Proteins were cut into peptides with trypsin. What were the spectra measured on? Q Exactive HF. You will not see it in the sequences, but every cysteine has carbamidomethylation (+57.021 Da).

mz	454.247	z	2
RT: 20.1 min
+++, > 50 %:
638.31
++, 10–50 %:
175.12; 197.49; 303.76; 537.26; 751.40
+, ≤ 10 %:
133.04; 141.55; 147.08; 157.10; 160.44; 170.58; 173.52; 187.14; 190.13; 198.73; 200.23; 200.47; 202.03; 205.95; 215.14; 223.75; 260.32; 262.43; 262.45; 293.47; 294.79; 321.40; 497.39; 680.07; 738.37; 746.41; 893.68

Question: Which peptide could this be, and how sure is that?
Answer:
1. GVITSSSTR - 99%

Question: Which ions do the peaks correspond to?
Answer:
  157.10 b2
  175.12 y1
  187.14 int IT-CO
  215.14 int IT
  537.26 y5
  638.31 y6
  751.40 y7

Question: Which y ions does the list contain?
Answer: y1, y5, y6 and y7.

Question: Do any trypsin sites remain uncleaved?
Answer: Missed sites: 0.

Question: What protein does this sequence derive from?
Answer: Nidogen-1 (NID1, F6XH19), residues 598 to 606.